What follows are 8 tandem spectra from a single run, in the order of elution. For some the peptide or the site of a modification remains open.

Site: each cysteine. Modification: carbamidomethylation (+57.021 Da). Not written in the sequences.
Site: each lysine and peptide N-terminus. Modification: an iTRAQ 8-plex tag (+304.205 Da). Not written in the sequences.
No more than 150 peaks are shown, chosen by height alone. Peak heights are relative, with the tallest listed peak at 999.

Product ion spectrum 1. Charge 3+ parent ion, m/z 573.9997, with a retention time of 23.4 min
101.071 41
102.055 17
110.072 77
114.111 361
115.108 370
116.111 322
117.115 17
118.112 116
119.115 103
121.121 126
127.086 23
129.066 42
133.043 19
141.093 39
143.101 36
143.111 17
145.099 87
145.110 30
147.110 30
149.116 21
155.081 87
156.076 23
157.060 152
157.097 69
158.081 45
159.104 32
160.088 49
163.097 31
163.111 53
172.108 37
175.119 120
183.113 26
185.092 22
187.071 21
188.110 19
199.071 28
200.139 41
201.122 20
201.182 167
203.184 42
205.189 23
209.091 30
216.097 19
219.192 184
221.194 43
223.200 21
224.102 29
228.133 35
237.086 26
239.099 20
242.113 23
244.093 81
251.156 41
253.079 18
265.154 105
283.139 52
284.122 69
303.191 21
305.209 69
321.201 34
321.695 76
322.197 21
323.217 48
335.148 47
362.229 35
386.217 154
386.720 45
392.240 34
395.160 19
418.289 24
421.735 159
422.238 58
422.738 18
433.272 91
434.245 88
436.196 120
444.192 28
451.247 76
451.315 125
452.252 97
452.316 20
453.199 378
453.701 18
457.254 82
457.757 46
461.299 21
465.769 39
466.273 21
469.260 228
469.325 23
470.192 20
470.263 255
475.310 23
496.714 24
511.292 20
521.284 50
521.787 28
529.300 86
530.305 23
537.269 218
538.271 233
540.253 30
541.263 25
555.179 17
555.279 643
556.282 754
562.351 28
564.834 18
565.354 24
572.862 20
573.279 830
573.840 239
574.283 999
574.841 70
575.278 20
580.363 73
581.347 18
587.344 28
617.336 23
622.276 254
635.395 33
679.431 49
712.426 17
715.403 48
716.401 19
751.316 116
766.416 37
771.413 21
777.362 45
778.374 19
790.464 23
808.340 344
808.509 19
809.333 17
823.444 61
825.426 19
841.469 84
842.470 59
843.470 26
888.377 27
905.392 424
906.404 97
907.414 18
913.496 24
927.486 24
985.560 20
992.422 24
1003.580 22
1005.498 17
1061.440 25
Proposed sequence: SHLEAAQVEK
Assignment confidence: 0.90
Not ruled out: n/a
Precursor mass error: -0.2 ppm | Backbone bonds with an ion: 9 of 9
Labelled peaks:
101.071: immonium Q
102.055: immonium E
110.072: immonium H
114.111: reporter
115.108: reporter
116.111: reporter
117.115: reporter
118.112: reporter
119.115: reporter
121.121: reporter
265.154: b2(2+)
305.209: whole tag
321.695: b3(2+)
322.197: b3(2+)+i
386.217: b4(2+)
386.720: b4(2+)+i
392.240: b1
421.735: b5(2+)
422.238: b5(2+)+i
422.738: b5(2+)+2i
451.315: y1
452.316: y1+i
457.254: b6(2+)
457.757: b6(2+)+i
511.292: b2-H2O
521.284: b7(2+)
521.787: b7(2+)+i
529.300: b2
530.305: b2+i
562.351: y2-H2O
580.363: y2
587.344: y8-H2O(2+)
679.431: y3
790.464: y4-NH3
913.496: b6

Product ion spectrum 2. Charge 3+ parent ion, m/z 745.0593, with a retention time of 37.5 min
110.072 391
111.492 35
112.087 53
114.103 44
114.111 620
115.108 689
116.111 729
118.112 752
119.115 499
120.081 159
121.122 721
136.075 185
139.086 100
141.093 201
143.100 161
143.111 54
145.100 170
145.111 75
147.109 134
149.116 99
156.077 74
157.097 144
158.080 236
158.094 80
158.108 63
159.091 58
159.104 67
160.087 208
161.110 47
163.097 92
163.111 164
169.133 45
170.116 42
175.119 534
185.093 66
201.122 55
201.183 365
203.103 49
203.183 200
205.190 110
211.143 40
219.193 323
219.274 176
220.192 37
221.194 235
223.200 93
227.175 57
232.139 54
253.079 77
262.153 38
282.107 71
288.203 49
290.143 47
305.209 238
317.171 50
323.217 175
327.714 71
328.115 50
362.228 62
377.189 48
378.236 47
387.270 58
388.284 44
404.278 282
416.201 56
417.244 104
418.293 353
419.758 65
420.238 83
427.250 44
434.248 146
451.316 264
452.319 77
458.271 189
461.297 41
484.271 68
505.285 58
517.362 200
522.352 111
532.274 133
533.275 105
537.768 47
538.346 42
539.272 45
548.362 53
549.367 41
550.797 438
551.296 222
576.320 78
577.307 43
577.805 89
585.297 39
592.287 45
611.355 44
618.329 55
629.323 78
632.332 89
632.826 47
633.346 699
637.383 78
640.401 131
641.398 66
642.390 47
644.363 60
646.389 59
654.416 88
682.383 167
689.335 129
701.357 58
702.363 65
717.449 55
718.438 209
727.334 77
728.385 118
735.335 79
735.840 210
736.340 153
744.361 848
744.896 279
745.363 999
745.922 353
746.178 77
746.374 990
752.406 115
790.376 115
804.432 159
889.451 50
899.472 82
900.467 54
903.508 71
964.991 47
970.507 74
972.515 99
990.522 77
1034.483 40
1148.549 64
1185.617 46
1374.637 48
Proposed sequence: VIHTTEDYAFN(deam)DAK
Assignment confidence: 0.99
Not ruled out: n/a
Precursor mass error: +1.6 ppm | Backbone bonds with an ion: 12 of 13
Labelled peaks:
110.072: immonium H
114.103: reporter
114.111: reporter
115.108: reporter
116.111: reporter
118.112: reporter
119.115: reporter
121.122: reporter
136.075: immonium Y
305.209: whole tag
327.714: b3(2+)
378.236: b4(2+)
404.278: b1
419.758: b5-H2O(2+)
451.316: y1
452.319: y1+i
484.271: b6-H2O(2+)
517.362: b2
522.352: y2
550.797: b7(2+)
551.296: b7(2+)+i
632.332: b8(2+)
637.383: y3
654.416: b3
689.335: y9(2+)
752.406: y4
790.376: y11(2+)
899.472: y5
970.507: y6

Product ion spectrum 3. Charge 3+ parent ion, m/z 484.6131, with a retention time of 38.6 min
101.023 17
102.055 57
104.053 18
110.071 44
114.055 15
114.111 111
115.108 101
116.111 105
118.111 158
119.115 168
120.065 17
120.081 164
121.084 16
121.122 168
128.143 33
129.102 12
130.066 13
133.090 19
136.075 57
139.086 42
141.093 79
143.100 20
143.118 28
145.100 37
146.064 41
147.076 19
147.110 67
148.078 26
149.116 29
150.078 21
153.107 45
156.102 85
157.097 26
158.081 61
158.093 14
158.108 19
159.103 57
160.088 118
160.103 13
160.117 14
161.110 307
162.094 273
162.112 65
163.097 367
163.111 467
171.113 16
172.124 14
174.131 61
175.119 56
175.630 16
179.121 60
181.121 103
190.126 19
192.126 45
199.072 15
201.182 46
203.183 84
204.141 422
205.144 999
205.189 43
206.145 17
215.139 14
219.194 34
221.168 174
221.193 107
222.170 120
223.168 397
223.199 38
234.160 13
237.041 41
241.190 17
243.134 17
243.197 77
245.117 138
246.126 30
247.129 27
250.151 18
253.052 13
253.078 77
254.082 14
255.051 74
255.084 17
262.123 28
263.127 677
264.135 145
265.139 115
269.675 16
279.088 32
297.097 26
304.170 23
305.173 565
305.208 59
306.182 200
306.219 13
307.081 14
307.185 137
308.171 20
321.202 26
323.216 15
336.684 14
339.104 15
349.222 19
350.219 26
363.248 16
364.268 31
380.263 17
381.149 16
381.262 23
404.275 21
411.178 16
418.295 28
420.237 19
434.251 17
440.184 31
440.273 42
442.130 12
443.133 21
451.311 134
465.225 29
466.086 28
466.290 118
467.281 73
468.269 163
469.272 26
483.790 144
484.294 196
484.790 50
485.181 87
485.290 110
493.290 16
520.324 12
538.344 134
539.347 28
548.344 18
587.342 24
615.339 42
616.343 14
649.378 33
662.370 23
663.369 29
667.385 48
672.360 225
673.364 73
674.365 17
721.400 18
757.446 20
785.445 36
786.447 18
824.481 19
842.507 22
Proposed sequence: YFGLESK
Assignment confidence: 0.80
Not ruled out: n/a
Labelled peaks:
102.055: immonium E
114.111: reporter
115.108: reporter
116.111: reporter
118.111: reporter
119.115: reporter
121.122: reporter
136.075: immonium Y
269.675: y2(2+)
305.208: whole tag
440.273: a1
451.311: y1
468.269: b1
469.272: b1+i
520.324: y2-H2O
538.344: y2
539.347: y2+i
587.342: a2
615.339: b2
616.343: b2+i
649.378: y3-H2O
667.385: y3
672.360: b3
673.364: b3+i
674.365: b3+2i
757.446: a4
785.445: b4
786.447: b4+i

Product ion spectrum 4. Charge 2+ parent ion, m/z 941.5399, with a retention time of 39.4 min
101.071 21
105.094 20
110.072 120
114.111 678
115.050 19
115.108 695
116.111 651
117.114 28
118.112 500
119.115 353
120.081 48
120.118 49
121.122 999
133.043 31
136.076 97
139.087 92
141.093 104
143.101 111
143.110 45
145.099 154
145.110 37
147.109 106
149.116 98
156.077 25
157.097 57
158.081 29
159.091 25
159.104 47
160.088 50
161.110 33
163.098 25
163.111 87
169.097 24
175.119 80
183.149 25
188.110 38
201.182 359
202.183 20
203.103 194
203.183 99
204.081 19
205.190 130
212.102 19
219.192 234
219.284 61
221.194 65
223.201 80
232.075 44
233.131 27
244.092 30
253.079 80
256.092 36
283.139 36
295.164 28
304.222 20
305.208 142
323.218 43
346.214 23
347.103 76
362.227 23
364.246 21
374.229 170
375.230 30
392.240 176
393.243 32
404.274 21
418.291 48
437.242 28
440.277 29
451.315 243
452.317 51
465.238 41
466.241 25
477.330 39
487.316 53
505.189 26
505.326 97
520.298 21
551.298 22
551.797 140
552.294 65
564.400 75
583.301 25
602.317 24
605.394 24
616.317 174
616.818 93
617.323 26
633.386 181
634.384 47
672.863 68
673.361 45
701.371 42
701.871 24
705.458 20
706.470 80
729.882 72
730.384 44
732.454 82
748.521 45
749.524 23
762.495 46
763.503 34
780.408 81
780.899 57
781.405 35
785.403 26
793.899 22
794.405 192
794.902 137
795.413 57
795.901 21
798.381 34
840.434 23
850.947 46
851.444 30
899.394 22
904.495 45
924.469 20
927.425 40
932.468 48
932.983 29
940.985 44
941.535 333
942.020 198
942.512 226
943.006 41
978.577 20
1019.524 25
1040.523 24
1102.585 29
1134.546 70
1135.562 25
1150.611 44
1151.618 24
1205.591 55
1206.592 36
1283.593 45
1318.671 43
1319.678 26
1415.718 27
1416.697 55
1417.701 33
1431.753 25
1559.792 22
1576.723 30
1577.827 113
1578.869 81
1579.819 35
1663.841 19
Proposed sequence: SIQVGDDDALLK
Assignment confidence: 0.99
Not ruled out: n/a
Precursor mass error: -0.9 ppm | Backbone bonds with an ion: 10 of 11
Labelled peaks:
101.071: immonium Q
114.111: reporter
115.108: reporter
116.111: reporter
117.114: reporter
118.112: reporter
119.115: reporter
120.118: reporter
121.122: reporter
305.208: whole tag
364.246: a1
392.240: b1
393.243: b1+i
451.315: y1
452.317: y1+i
477.330: a2
487.316: b2-H2O
505.326: b2
564.400: y2
605.394: a3
633.386: b3
634.384: b3+i
732.454: b4
748.521: y4
749.524: y4+i
904.495: b6
941.535: precursor(2+)
978.577: y6
1019.524: b7
1134.546: b8
1150.611: y8
1151.618: y8+i
1205.591: b9
1206.592: b9+i
1318.671: b10
1319.678: b10+i
1431.753: b11

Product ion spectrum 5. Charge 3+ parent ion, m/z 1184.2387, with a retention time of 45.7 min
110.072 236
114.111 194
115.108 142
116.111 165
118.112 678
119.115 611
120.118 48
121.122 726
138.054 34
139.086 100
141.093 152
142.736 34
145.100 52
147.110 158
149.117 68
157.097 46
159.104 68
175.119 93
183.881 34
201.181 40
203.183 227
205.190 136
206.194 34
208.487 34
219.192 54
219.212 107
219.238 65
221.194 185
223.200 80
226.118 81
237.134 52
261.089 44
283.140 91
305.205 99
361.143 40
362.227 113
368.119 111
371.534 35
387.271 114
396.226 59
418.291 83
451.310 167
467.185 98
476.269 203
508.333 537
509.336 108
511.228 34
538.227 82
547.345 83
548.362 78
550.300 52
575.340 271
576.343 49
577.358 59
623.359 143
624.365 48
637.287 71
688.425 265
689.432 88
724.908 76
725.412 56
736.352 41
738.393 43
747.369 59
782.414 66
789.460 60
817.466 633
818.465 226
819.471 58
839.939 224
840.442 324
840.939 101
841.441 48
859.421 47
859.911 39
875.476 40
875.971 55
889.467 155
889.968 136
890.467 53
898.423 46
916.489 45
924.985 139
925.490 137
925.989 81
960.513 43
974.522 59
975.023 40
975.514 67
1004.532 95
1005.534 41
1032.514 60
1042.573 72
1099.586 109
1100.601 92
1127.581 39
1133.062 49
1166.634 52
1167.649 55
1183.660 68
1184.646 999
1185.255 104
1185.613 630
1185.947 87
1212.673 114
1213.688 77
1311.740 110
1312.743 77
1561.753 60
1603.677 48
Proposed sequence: GNVLEPQGIVHDDVAVANMEMECDN(deam)GK
Assignment confidence: 0.99
Not ruled out: n/a
Precursor mass error: -1.6 ppm | Backbone bonds with an ion: 20 of 26
Labelled peaks:
110.072: immonium H
114.111: reporter
115.108: reporter
116.111: reporter
118.112: reporter
119.115: reporter
120.118: reporter
121.122: reporter
226.118: internal-PQ
237.134: internal-VH
261.089: internal-ME
283.140: internal-PQG
362.227: b1
368.119: internal-HDD
451.310: y1
467.185: internal-VHDD
476.269: b2
508.333: y2
509.336: y2+i
547.345: a3
575.340: b3
576.343: b3+i
623.359: y3
624.365: y3+i
688.425: b4
689.432: b4+i
724.908: b11(2+)
725.412: b11(2+)+i
738.393: y4
782.414: b12(2+)
817.466: b5
818.465: b5+i
819.471: b5+2i
839.939: b13(2+)
840.442: b13(2+)+i
840.939: b13(2+)+2i
841.441: b13(2+)+3i
889.467: b14(2+)
889.968: b14(2+)+i
890.467: b14(2+)+2i
898.423: y5
916.489: b15-NH3(2+)
924.985: b15(2+)
925.490: b15(2+)+i
925.989: b15(2+)+2i
974.522: b16(2+)
975.023: b16(2+)+i
1042.573: b7
1099.586: b8
1212.673: b9
1311.740: b10
1312.743: b10+i
1603.677: y11

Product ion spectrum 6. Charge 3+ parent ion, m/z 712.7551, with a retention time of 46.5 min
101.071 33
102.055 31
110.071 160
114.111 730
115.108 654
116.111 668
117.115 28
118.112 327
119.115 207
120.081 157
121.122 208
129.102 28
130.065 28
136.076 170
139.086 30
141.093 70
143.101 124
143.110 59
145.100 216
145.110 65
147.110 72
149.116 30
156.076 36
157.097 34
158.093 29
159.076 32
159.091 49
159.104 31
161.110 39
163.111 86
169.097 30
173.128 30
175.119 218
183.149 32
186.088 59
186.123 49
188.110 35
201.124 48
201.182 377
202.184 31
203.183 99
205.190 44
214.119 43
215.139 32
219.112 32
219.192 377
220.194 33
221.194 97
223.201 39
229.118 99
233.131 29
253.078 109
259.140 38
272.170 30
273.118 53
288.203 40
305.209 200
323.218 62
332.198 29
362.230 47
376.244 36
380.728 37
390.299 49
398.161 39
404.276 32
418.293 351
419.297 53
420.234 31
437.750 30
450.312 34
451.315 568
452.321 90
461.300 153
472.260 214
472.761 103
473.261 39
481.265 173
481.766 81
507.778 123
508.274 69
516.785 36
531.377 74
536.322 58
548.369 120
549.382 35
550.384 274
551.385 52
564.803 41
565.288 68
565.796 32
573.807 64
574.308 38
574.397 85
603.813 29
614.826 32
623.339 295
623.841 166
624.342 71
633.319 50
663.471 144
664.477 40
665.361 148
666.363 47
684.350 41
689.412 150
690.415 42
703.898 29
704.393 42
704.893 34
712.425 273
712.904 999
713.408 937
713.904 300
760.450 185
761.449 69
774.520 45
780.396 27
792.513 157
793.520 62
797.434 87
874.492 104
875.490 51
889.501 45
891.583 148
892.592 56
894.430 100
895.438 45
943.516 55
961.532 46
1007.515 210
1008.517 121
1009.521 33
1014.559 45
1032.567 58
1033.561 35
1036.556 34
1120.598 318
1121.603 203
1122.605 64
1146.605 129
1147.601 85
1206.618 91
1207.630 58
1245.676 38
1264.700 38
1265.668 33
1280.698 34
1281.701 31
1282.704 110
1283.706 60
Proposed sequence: GVLDANSANVVELVK
Assignment confidence: 0.99
Not ruled out: n/a
Precursor mass error: +1.1 ppm | Backbone bonds with an ion: 13 of 14
Labelled peaks:
102.055: immonium E
114.111: reporter
115.108: reporter
116.111: reporter
117.115: reporter
118.112: reporter
119.115: reporter
121.122: reporter
273.118: internal-ANS
362.230: b1
451.315: y1
452.321: y1+i
461.300: b2
550.384: y2
551.385: y2+i
663.471: y3
664.477: y3+i
689.412: b4
690.415: b4+i
760.450: b5
761.449: b5+i
792.513: y4
793.520: y4+i
874.492: b6
875.490: b6+i
891.583: y5
892.592: y5+i
943.516: b7-H2O
961.532: b7
1014.559: b8-H2O
1032.567: b8
1033.561: b8+i
1146.605: b9
1147.601: b9+i
1245.676: b10

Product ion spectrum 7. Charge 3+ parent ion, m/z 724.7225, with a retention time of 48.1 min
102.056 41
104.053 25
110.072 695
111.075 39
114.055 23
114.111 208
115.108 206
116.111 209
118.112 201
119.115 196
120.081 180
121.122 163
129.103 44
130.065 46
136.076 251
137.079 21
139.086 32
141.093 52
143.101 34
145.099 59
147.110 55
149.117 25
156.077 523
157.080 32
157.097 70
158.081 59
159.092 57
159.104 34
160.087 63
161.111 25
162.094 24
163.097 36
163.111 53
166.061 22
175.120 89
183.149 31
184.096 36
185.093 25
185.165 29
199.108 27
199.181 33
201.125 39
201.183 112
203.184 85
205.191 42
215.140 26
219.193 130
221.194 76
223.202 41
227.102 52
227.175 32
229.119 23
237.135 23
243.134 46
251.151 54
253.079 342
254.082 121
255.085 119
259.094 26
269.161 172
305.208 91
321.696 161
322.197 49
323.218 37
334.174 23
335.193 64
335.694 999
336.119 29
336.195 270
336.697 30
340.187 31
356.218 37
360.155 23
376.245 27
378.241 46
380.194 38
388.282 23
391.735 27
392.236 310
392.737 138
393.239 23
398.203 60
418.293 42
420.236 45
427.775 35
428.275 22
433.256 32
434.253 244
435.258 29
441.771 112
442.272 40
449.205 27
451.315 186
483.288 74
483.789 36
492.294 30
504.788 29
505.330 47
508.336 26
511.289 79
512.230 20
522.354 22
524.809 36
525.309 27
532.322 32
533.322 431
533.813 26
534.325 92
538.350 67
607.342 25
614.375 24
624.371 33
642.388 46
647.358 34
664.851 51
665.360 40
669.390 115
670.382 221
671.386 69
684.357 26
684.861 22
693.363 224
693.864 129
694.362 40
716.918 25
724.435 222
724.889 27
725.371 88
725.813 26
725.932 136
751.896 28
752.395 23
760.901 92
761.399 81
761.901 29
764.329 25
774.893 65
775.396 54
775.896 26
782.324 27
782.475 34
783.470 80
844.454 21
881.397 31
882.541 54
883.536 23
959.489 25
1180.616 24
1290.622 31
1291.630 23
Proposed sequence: EVHLVTTEDGYILELH
Assignment confidence: 0.99
Not ruled out: n/a
Precursor mass error: +1.8 ppm | Backbone bonds with an ion: 14 of 15
Labelled peaks:
102.056: immonium E
110.072: immonium H
111.075: immonium H+i
114.111: reporter
115.108: reporter
116.111: reporter
118.112: reporter
119.115: reporter
121.122: reporter
136.076: immonium Y
137.079: immonium Y+i
156.077: y1
157.080: y1+i
199.181: internal-IL-CO
201.125: internal-VT
215.140: internal-LE-CO
227.175: internal-IL
237.135: internal-VH
243.134: internal-LE
251.151: y2-H2O
269.161: y2
334.174: internal-GYI
335.694: b3(2+)
336.119: internal-DGY
336.195: b3(2+)+i
336.697: b3(2+)+2i
356.218: internal-ILE
380.194: y3-H2O
392.236: b4(2+)
392.737: b4(2+)+i
393.239: b4(2+)+2i
398.203: y3
434.253: b1
435.258: b1+i
441.771: b5(2+)
442.272: b5(2+)+i
449.205: internal-DGYI
483.288: b6-H2O(2+)
483.789: b6-H2O(2+)+i
492.294: b6(2+)
505.330: a2
511.289: y4
533.322: b2
533.813: b7-H2O(2+)
534.325: b2+i
607.342: b8(2+)
624.371: y5
642.388: a3
664.851: b9(2+)
670.382: b3
671.386: b3+i
684.357: b10-H2O(2+)
684.861: b10-H2O(2+)+i
693.363: b10(2+)
693.864: b10(2+)+i
694.362: b10(2+)+2i
751.896: y13(2+)
752.395: y13(2+)+i
774.893: b11(2+)
775.396: b11(2+)+i
775.896: b11(2+)+2i
783.470: b4
844.454: y7
882.541: b5
959.489: y8
1290.622: y11
1291.630: y11+i

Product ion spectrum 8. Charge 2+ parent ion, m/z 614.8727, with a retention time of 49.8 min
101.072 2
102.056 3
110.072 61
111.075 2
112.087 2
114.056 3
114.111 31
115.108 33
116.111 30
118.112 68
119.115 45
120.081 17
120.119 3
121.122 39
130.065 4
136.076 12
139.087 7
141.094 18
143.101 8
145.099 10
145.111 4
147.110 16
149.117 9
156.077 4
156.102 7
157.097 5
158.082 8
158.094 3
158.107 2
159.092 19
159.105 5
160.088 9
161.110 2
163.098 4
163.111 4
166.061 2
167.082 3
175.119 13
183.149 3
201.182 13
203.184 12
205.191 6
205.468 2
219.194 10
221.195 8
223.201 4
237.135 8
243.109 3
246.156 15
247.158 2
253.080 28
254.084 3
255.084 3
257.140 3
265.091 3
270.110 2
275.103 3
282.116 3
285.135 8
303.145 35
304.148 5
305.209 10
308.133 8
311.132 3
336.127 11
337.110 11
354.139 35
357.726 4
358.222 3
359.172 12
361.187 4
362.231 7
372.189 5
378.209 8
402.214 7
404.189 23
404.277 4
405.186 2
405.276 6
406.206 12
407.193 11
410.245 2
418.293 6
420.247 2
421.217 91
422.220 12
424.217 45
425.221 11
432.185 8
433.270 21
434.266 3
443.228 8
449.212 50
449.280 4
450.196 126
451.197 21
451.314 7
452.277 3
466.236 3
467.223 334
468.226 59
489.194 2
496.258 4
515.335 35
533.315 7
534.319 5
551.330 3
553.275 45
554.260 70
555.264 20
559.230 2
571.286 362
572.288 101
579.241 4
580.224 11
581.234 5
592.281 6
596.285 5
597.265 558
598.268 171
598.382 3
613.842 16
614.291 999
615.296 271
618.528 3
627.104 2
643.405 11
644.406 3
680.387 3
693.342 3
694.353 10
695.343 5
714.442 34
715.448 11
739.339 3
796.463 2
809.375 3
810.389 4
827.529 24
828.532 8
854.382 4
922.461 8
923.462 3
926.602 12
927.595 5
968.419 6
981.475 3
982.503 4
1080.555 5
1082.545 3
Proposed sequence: GAPLAIVHF
Assignment confidence: 0.80
Not ruled out: n/a
Labelled peaks:
110.072: immonium H
111.075: immonium H+i
114.111: reporter
115.108: reporter
116.111: reporter
118.112: reporter
119.115: reporter
120.119: reporter
121.122: reporter
285.135: y2-H2O
303.145: y2
304.148: y2+i
362.231: b1
402.214: y3
405.276: a2
433.270: b2
643.405: b4
644.406: b4+i
714.442: b5
715.448: b5+i
796.463: y7
827.529: b6
828.532: b6+i
926.602: b7

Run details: The sample was taken from Penaeus vannamei. The sample was digested using trypsin. What were the spectra measured on? Q Exactive HF.